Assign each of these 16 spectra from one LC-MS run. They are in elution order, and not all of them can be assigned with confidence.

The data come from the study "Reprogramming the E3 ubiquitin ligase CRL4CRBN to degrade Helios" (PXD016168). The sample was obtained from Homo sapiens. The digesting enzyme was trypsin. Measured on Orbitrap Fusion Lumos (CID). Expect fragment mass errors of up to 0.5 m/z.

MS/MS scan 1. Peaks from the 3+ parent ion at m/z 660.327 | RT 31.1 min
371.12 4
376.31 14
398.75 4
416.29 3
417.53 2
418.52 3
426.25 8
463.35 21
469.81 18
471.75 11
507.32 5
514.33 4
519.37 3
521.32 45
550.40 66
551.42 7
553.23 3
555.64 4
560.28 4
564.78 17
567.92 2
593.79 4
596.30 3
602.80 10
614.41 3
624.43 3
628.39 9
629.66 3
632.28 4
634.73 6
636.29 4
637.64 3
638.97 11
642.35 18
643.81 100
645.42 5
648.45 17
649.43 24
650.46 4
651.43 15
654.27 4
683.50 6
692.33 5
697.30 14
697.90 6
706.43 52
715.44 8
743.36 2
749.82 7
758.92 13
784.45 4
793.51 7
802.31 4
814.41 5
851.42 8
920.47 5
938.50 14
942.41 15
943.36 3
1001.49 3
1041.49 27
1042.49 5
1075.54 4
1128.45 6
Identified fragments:
m/z 376.31: y1+
m/z 426.25: y6++
m/z 463.35: y2+
m/z 469.81: y7++
m/z 471.75: b5++
m/z 519.37: y8++
m/z 521.32: b6++
m/z 550.40: y3+
m/z 551.42: y3+ M+1
m/z 553.23: b2+
m/z 564.78: b7++
m/z 636.29: b3-H2O+
m/z 649.43: y4+
m/z 650.46: y4+ M+1
m/z 706.43: b10-H2O++
m/z 715.44: b10++
m/z 758.92: b11++
m/z 814.41: b4+
m/z 851.42: y6+
m/z 920.47: y7-H2O+
m/z 938.50: y7+
m/z 942.41: b5+
m/z 943.36: b5+ M+1
m/z 1041.49: b6+
m/z 1042.49: b6+ M+1
m/z 1128.45: b7+
Possible identities:
1. (+229.16)-C(+57.02)YTC(+57.02)QVSN(+0.98)SVSSK(+229.16) (prob. 95%)
Calculated mass: 1977.9542 Da
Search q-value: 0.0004

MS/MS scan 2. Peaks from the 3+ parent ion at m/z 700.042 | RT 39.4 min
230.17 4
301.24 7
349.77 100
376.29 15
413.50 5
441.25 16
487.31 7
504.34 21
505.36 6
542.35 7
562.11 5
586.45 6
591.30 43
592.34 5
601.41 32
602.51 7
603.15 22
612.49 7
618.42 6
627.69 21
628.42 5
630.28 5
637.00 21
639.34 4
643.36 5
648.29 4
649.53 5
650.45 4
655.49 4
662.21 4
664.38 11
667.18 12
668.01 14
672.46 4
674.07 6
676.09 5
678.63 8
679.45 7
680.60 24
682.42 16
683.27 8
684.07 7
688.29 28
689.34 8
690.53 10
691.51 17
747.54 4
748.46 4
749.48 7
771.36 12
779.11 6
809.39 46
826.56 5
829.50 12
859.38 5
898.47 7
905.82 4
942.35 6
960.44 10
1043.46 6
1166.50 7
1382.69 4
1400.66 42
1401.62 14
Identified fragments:
m/z 301.24: y3++
m/z 349.77: y4++
m/z 376.29: y1+
m/z 441.25: b4+
m/z 487.31: y2-NH3+
m/z 504.34: y2+
m/z 505.36: y2+ M+1
m/z 542.35: b5+
m/z 586.45: b11++
m/z 601.41: y3+
m/z 602.51: y3+ M+1
m/z 627.69: b12-H2O++ or y9-NH3++
m/z 637.00: b12++
m/z 643.36: b6+
m/z 655.49: y10-H2O++
m/z 664.38: y10++
m/z 749.48: b14++
m/z 771.36: b7+
m/z 779.11: y12++
m/z 809.39: y5-NH3+
m/z 826.56: y5+
m/z 829.50: y13++
m/z 898.47: b9-NH3+
m/z 1043.46: b10+
m/z 1382.69: b13-H2O+
m/z 1400.66: b13+
m/z 1401.62: b13+ M+1
Possible identities:
1. PFPVTTQGSQQTQPPQK(+229.16) (prob. 99%)
Calculated mass: 2097.1058 Da
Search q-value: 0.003

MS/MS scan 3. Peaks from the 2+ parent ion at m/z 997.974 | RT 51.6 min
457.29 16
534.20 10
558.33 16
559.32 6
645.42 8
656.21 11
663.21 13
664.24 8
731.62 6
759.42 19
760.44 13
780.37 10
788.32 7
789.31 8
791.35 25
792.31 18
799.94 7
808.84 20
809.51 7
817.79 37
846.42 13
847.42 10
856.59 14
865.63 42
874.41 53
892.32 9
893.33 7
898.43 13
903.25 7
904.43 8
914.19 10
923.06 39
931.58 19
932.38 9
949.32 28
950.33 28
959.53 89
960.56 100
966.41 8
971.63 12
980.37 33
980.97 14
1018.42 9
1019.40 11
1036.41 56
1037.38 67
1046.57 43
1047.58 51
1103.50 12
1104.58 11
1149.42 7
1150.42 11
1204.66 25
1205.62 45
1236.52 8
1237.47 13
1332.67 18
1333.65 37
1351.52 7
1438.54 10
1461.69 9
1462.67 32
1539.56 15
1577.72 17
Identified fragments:
m/z 457.29: b2+
m/z 534.20: y5+
m/z 558.33: b3+
m/z 559.32: b3+ M+1
m/z 645.42: b4+
m/z 663.21: y6+
m/z 759.42: b5+
m/z 791.35: y7+
m/z 846.42: b6+
m/z 892.32: y8+
m/z 931.58: a7+
m/z 949.32: y9+
m/z 959.53: b7+
m/z 1018.42: y10-H2O+
m/z 1019.40: y10-NH3+
m/z 1036.41: y10+
m/z 1046.57: b8+
m/z 1103.50: b9+
m/z 1149.42: y11+
m/z 1204.66: b10+
m/z 1236.52: y12+
m/z 1332.67: b11+
m/z 1461.69: b12+
Possible identities:
1. (+229.16)-QVTSNSLSGTQEDGLDD (prob. 99%)
Calculated mass: 1993.9279 Da
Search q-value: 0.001
Termini: one end was not made by the enzyme

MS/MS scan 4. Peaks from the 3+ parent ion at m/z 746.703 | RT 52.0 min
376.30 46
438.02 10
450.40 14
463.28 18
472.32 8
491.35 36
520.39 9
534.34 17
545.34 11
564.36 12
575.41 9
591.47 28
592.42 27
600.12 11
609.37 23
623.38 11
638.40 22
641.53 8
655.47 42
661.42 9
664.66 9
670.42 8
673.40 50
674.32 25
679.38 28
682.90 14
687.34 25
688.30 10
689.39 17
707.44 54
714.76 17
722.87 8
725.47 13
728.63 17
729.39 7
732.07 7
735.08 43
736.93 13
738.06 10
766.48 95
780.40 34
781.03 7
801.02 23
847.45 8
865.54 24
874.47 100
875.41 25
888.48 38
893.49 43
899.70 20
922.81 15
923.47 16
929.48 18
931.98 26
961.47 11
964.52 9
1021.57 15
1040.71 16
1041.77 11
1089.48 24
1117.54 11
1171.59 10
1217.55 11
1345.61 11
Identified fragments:
m/z 376.30: y1+
m/z 463.28: y2+
m/z 472.32: b7-H2O++
m/z 545.34: b3+ or b8++
m/z 575.41: y7++ or y3-NH3+
m/z 592.42: y3+
m/z 609.37: b9++
m/z 673.40: b10++
m/z 682.90: y9++
m/z 689.39: y4-H2O+
m/z 707.44: y4+
m/z 766.48: b11++
m/z 847.45: y12++
m/z 874.47: b6+
m/z 875.41: b6+ M+1
m/z 888.48: b13++
m/z 893.49: y5+
m/z 931.98: b14++
m/z 961.47: b7+
m/z 1021.57: y6+
m/z 1089.48: b8+
m/z 1217.55: b9+
m/z 1345.61: b10+
Possible identities:
1. (+229.16)-VSEEAESQQQWDT(+27.99)SK(+229.16) (prob. 55%)
2. (+229.16)-VSEEAESQQQWDTS(+27.99)K(+229.16) (prob. 30%)

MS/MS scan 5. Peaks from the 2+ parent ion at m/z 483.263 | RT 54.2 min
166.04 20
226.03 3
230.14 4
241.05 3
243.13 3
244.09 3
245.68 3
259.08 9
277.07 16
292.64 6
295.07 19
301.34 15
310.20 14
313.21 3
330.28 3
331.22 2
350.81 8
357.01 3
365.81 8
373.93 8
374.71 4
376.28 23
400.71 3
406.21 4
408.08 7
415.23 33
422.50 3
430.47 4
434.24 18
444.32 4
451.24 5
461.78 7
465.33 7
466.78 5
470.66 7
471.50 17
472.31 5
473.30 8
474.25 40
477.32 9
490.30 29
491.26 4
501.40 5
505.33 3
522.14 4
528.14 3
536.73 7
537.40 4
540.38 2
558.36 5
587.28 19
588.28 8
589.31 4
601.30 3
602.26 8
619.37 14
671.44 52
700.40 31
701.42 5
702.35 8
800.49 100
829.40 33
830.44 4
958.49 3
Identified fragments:
m/z 166.04: y1+
m/z 277.07: y2-H2O+
m/z 295.07: y2+
m/z 408.08: y3+
m/z 444.32: b2+
m/z 465.33: y4+
m/z 473.30: a3+
m/z 474.25: parent-H2O++
m/z 501.40: b3+
m/z 522.14: y5+
m/z 540.38: b4-H2O+
m/z 558.36: b4+
m/z 671.44: b5+
m/z 800.49: b6+
Possible identities:
1. (+229.16)-TLGGLEM(+15.99) (prob. 99%)
Calculated mass: 964.5102 Da
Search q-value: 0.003
Termini: one end was not made by the enzyme

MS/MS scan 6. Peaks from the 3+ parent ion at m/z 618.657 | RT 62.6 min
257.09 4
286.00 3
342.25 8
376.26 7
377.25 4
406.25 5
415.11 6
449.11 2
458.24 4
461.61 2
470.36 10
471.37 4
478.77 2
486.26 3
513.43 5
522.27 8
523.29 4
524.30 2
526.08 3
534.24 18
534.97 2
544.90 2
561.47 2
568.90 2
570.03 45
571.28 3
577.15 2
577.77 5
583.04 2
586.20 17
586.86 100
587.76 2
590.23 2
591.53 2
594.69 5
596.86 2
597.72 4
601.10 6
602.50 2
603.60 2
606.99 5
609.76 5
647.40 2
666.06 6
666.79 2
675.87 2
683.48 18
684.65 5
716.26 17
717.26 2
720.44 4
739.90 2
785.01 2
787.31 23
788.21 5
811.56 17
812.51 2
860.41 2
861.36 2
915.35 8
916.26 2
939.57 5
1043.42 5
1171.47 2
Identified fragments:
m/z 342.25: b4++
m/z 415.11: y3+
m/z 458.24: y8++
m/z 470.36: b6++
m/z 486.26: y4+
m/z 522.27: y9++
m/z 534.24: b7++
m/z 570.03: b8++
m/z 586.20: y10++
m/z 601.10: y5+
m/z 683.48: b4+
m/z 684.65: b4+ M+1
m/z 716.26: y6+
m/z 717.26: y6+ M+1
m/z 720.44: b11++
m/z 787.31: y7+
m/z 788.21: y7+ M+1
m/z 811.56: b5+
m/z 812.51: b5+ M+1
m/z 915.35: y8+
m/z 916.26: y8+ M+1
m/z 939.57: b6+
m/z 1043.42: y9+
m/z 1171.47: y10+
Possible identities:
1. (+229.16)-IQVLQQQADDAEE(-18.01)R (prob. 80%)
2. (+229.16)-IQVLQQQADDAE(-18.01)ER (prob. 5%)

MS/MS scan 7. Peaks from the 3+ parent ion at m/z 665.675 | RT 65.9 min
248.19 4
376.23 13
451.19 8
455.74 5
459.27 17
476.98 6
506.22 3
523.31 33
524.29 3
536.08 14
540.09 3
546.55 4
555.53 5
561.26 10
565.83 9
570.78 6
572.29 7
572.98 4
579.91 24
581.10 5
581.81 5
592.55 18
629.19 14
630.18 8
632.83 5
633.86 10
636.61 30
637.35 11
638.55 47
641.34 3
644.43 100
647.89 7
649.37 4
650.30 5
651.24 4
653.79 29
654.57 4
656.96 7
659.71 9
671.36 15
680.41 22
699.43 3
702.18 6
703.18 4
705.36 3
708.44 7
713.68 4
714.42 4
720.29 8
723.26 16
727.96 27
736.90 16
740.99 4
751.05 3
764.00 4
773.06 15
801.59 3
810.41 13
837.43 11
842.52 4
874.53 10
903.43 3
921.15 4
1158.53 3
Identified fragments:
m/z 376.23: y1+
m/z 592.55: y3+
m/z 638.55: b9++
Possible identities:
1. (+229.16)-M(+15.99)YIYSGN(+0.98)SLQDTK(+229.16) (prob. 85%)
Calculated mass: 1994.0072 Da
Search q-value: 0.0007

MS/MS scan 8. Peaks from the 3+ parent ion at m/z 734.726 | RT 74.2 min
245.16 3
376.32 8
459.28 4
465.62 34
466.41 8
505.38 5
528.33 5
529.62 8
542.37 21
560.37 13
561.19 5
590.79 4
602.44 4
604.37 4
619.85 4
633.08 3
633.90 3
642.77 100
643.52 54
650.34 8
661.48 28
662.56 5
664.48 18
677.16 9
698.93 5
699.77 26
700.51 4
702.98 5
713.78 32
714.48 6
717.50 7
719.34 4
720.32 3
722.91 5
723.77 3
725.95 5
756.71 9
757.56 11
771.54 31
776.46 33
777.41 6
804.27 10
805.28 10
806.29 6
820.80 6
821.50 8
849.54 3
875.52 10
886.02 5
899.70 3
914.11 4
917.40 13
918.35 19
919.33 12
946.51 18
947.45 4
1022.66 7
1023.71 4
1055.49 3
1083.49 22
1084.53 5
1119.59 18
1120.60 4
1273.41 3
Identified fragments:
m/z 376.32: y1+
m/z 505.38: y2+
m/z 542.37: b7++
m/z 560.37: y8++
m/z 590.79: b8++
m/z 602.44: b3+
m/z 604.37: y3+
m/z 619.85: y9-H2O++
m/z 661.48: y4+
m/z 662.56: y4+ M+1
m/z 664.48: b9++
m/z 713.78: b10++
m/z 771.54: b11++
m/z 776.46: y5+
m/z 777.41: y5+ M+1
m/z 849.54: b13++
m/z 875.52: y6+
m/z 946.51: b6+
m/z 947.45: b6+ M+1
m/z 1022.66: y7+
m/z 1023.71: y7+ M+1
m/z 1083.49: b7+
m/z 1084.53: b7+ M+1
m/z 1119.59: y8+
m/z 1120.60: y8+ M+1
Possible identities:
1. (+229.16)-QMLQSEHPFVN(+0.98)GVEK(+229.16) (prob. 99%)
Calculated mass: 2201.1556 Da
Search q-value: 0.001

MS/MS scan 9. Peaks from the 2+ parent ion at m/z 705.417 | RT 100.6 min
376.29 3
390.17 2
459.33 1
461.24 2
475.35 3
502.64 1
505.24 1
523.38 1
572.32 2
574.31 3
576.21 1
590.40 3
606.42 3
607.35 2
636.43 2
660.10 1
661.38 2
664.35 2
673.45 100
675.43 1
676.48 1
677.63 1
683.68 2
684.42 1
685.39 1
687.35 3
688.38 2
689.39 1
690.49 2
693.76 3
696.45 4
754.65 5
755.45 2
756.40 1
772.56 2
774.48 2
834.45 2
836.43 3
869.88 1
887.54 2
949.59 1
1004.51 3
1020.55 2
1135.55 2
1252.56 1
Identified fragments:
m/z 376.29: y1+
m/z 475.35: y6++
m/z 574.31: b3+
m/z 696.45: parent-H2O++
m/z 836.43: y5+
Possible identities:
1. (+229.16)-C(+57.02)AISILM(+15.99)K(+229.16) (prob. 90%)
Calculated mass: 1408.8188 Da
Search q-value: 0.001
Termini: one end was not made by the enzyme

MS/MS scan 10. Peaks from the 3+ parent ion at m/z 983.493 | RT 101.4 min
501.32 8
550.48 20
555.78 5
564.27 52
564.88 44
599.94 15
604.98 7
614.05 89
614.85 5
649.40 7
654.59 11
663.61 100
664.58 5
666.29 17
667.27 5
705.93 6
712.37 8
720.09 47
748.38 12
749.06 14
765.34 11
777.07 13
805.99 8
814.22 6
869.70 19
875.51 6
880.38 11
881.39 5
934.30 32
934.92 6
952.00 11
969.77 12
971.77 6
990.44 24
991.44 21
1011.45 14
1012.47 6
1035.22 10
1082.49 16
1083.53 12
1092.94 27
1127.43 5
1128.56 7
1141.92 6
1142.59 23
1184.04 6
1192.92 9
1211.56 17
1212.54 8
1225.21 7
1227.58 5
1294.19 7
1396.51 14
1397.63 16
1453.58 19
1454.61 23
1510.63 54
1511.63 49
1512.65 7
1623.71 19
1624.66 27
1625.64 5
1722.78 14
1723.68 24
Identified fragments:
m/z 501.32: b3+
m/z 564.27: b8++
m/z 614.05: b9++
m/z 663.61: b10++
m/z 666.29: y6+
m/z 667.27: y6+ M+1
m/z 712.37: b5+
m/z 720.09: b11++
m/z 748.38: y7-NH3+ or b12++
m/z 765.34: y7+
m/z 777.07: b13++
m/z 869.70: b15++
m/z 875.51: b6+
m/z 880.38: y8+
m/z 881.39: y8+ M+1
m/z 934.30: b16++
m/z 969.77: b17++
m/z 990.44: b7+
m/z 1011.45: y9+
m/z 1012.47: y9+ M+1
m/z 1035.22: b18++
m/z 1082.49: y10+
m/z 1083.53: y10+ M+1
m/z 1092.94: b19++
m/z 1127.43: b8+
m/z 1141.92: b20++
m/z 1192.92: b21++
m/z 1211.56: y11+
m/z 1212.54: y11+ M+1
m/z 1396.51: y13+
m/z 1453.58: y14+
m/z 1510.63: y15+
m/z 1511.63: y15+ M+1
m/z 1623.71: y16+
m/z 1722.78: y17+
Possible identities:
1. (+229.16)-ALSPNYDHVVLGGGQEAMDVTTTSTR (prob. 99%)
Calculated mass: 2947.4548 Da
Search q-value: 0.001
Termini: one end was not made by the enzyme

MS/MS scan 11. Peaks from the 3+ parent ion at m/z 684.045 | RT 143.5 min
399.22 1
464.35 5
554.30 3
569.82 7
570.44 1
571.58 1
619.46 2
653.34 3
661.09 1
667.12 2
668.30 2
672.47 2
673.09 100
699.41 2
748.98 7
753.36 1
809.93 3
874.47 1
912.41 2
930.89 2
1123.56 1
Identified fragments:
m/z 464.35: y6++
m/z 554.30: b5+
m/z 569.82: y8++
m/z 619.46: y9++
m/z 653.34: b6+
m/z 699.41: y10++
m/z 748.98: y11++
m/z 912.41: b8+
m/z 1123.56: b10+
Possible identities:
1. NNVLIVC(+57.02)VPNPPIDEK(+229.16) (prob. 90%)
Calculated mass: 2049.1132 Da
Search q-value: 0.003

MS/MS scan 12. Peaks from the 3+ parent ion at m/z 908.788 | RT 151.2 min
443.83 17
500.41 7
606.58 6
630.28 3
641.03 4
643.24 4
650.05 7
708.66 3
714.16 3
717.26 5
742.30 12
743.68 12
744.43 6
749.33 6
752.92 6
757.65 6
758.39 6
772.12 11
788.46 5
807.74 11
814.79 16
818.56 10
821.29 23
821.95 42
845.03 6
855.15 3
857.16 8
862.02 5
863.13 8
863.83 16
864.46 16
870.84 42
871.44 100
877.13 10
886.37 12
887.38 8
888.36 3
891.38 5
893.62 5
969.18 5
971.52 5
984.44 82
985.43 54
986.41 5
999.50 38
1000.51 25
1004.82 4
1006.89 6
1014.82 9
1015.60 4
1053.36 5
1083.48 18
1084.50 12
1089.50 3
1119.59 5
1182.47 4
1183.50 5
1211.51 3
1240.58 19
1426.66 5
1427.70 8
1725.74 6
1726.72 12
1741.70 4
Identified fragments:
m/z 443.83: b5++
m/z 500.41: b6++
m/z 630.28: y6+
m/z 650.05: b9++
m/z 714.16: y14++
m/z 717.26: y7+
m/z 749.33: b4+
m/z 757.65: y15++
m/z 772.12: b11++
m/z 788.46: y8+
m/z 814.79: y16++
m/z 821.29: b12++
m/z 862.02: b13-H2O++
m/z 863.83: y17++
m/z 870.84: b13++
m/z 886.37: b5+
m/z 969.18: b15++
m/z 971.52: a6+
m/z 984.44: y10+
m/z 985.43: y10+ M+1
m/z 999.50: b6+
m/z 1000.51: b6+ M+1
m/z 1004.82: b16++
m/z 1083.48: y11+
m/z 1084.50: y11+ M+1
m/z 1211.51: b8+
m/z 1240.58: b21++
m/z 1426.66: y14+
m/z 1725.74: y17+
Possible identities:
1. (+229.16)-FNEEHIPDSPFVVPVASPS(+27.99)GDAR (prob. 75%)
2. (+229.16)-FNEEHIPDSPFVVPVAS(+27.99)PSGDAR (prob. 10%)

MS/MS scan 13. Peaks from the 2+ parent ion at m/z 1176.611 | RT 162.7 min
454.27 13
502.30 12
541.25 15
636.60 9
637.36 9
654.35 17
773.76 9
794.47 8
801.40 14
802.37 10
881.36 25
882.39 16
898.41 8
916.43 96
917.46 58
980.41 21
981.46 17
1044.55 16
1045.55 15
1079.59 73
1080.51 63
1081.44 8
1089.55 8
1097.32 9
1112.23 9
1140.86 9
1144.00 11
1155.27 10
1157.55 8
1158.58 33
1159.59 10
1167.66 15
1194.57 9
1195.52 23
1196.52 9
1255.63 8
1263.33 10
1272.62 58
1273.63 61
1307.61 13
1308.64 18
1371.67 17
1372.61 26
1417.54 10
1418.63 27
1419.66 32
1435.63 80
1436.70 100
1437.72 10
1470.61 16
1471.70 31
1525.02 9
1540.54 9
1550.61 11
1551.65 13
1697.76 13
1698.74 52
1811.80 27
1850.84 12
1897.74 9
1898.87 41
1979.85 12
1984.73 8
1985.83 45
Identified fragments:
m/z 454.27: b2+
m/z 502.30: y4+
m/z 541.25: b3+
m/z 654.35: b4+
m/z 794.47: y6+
m/z 801.40: b5+
m/z 881.36: y7+
m/z 882.39: y7+ M+1
m/z 898.41: b6-H2O+
m/z 916.43: b6+
m/z 917.46: b6+ M+1
m/z 980.41: y8+
m/z 981.46: y8+ M+1
m/z 1079.59: y9+
m/z 1080.51: y9+ M+1
m/z 1089.55: b17++
m/z 1158.58: b8+
m/z 1159.59: b8+ M+1
m/z 1167.66: parent-H2O++
m/z 1194.57: y10+
m/z 1255.63: b9-H2O+
m/z 1273.63: b9+
m/z 1307.61: y11+
m/z 1372.61: b10+
m/z 1418.63: y12-H2O+
m/z 1419.66: y12-NH3+
m/z 1436.70: y12+
m/z 1437.72: y12+ M+1
m/z 1471.70: b11+
m/z 1551.65: y13+
m/z 1698.74: y14+
m/z 1811.80: y15+
m/z 1850.84: b14+
m/z 1898.87: y16+
m/z 1979.85: b15+
m/z 1985.83: y17+
Possible identities:
1. (+229.16)-HSSIFDQ(+0.98)LDVVSYEEVVR (prob. 85%)
Calculated mass: 2351.1848 Da

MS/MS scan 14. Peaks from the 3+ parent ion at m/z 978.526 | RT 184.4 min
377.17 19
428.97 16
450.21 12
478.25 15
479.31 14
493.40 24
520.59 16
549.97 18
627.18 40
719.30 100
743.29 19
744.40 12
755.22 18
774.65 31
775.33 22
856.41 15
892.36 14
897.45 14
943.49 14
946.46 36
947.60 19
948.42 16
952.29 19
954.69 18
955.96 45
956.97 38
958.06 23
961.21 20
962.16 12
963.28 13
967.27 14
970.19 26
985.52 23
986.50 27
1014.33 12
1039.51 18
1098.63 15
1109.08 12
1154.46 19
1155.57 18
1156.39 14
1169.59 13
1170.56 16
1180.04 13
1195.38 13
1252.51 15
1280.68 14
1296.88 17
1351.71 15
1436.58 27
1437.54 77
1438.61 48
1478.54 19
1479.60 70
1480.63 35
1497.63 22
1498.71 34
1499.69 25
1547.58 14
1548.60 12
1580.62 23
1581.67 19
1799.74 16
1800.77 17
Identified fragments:
m/z 493.40: b7++
m/z 719.30: y10++
m/z 743.29: b5+
m/z 755.22: y4+
m/z 856.41: b6+
m/z 892.36: y5+
m/z 985.52: b7+
m/z 1039.51: y6+ or y16++
m/z 1098.63: b8+
m/z 1154.46: y7+
m/z 1169.59: b9+
m/z 1252.51: b10-H2O+
m/z 1351.71: b11-H2O+
m/z 1436.58: y10+
m/z 1497.63: b12+
Possible identities:
1. (+229.16)-LNATNIELATVQPGQN(+0.98)FHMFTK(+229.16) (prob. 90%)
Calculated mass: 2932.5523 Da
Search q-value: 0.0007

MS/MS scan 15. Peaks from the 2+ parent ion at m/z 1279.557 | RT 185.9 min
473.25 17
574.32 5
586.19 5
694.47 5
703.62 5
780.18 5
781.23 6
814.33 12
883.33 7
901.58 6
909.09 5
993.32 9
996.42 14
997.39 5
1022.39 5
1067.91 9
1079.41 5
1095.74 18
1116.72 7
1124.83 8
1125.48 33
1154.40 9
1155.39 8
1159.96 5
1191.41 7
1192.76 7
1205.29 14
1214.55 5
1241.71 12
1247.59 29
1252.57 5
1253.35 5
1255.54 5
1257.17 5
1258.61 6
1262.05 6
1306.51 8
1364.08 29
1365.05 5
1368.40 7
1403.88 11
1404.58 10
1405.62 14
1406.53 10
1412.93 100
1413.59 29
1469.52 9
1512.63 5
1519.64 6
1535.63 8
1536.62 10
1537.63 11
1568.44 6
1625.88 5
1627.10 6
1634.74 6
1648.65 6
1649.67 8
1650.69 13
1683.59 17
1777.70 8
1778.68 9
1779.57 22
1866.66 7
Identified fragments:
m/z 473.25: b2+
m/z 780.18: y6+
m/z 909.09: y7+
m/z 1022.39: y8+
m/z 1079.41: b8+
m/z 1125.48: b18++
m/z 1205.29: b19++
m/z 1252.57: y10+
m/z 1306.51: b10+
m/z 1405.62: b11+
m/z 1406.53: b11+ M+1
m/z 1519.64: b12-NH3+
m/z 1536.62: b12+
m/z 1537.63: b12+ M+1
m/z 1649.67: b13+
m/z 1778.68: b14+
Possible identities:
1. (+229.16)-GWSTSEN(+0.98)SLNVMLESHMDC(+57.02)M (prob. 50%)
2. (+229.16)-GWSTSENSLNVMLESHMDC(+57.02)M selected as M+1 (prob. 20%)
3. (+229.16)-GWSTSENSLN(+0.98)VMLESHMDC(+57.02)M (prob. 15%)

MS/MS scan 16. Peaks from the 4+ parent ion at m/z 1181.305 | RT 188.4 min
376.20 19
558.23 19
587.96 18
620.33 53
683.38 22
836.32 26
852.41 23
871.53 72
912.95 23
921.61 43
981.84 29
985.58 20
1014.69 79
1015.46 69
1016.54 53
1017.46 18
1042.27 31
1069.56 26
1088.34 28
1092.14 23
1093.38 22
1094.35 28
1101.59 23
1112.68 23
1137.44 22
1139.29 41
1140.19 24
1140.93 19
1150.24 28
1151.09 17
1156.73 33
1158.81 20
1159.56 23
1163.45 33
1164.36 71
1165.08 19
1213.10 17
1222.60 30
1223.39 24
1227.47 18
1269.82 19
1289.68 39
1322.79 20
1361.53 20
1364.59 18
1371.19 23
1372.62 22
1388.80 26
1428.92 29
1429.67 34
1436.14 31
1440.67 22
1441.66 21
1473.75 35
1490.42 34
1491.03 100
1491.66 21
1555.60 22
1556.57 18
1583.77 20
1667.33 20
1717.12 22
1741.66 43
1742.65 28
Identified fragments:
m/z 376.20: y1+
m/z 587.96: y8++
m/z 620.33: y3+
m/z 836.32: y5+
m/z 852.41: b5+
m/z 871.53: b12++
m/z 921.61: y14++
m/z 985.58: y15++
m/z 1112.68: b7+
m/z 1139.29: y17++
m/z 1213.10: y18++
m/z 1269.82: y19++
m/z 1289.68: y9+
m/z 1388.80: y10+
m/z 1440.67: b21++
m/z 1491.03: y23++
m/z 1555.60: b11+
m/z 1556.57: b11+ M+1
m/z 1583.77: y24++
m/z 1667.33: b25++
m/z 1717.12: b26++
m/z 1741.66: b12+
m/z 1742.65: b12+ M+1
Possible identities:
1. (+229.16)-MAYQEYPNSQNWPEDTNFC(+57.02)FQPEQVVDPIQTDPFK(+229.16) selected as M+1 (prob. 35%)
2. (+229.16)-MAYQEYPNSQNWPEDTN(+0.98)FC(+57.02)FQPEQVVDPIQTDPFK(+229.16) (prob. 15%)
3. (+229.16)-MAYQEYPN(+0.98)SQNWPEDTNFC(+57.02)FQPEQVVDPIQTDPFK(+229.16) (prob. 15%)
4. (+229.16)-MAYQEYPNSQN(+0.98)WPEDTNFC(+57.02)FQPEQVVDPIQTDPFK(+229.16) (prob. 10%)